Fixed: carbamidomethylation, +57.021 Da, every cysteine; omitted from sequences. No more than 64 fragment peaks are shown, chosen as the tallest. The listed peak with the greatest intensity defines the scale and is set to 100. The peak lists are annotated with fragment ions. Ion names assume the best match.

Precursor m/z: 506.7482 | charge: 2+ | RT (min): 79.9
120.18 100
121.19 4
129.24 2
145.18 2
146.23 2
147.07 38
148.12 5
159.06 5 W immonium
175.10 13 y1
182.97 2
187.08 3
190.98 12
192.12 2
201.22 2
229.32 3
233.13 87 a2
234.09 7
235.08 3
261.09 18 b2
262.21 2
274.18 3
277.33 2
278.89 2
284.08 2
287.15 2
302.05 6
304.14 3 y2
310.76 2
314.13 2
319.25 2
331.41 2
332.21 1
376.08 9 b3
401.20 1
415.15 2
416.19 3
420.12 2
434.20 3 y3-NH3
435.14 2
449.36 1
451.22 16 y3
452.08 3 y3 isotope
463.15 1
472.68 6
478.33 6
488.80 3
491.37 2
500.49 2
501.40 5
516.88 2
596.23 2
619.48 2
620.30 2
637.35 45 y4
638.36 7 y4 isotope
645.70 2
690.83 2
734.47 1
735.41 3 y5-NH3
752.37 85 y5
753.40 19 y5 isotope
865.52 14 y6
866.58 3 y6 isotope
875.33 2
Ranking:
#1 FLDWFER [99%]
PTMs: none
Monoisotopic mass: 1011.4814 Da
Precursor mass error: +0.4 ppm
Share of listed intensity explained: 56%
Bond coverage: 6 of 6
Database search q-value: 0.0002
Neutral mass: 1011.482 Da

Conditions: The biological material was derived from Methylorubrum extorquens PA1. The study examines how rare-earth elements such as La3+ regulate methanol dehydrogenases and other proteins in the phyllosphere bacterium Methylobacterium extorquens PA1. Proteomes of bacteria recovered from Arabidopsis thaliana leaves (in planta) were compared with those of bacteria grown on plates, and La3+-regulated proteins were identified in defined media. Sample details: strain: PA1; material: bacterial cells; setting: in planta (Arabidopsis thaliana phyllosphere). The peptides result from digestion with trypsin. Fragmentation was carried out by HCD, with Orbitrap Fusion as the instrument. MS2 resolution: low (0.5 m/z tolerance).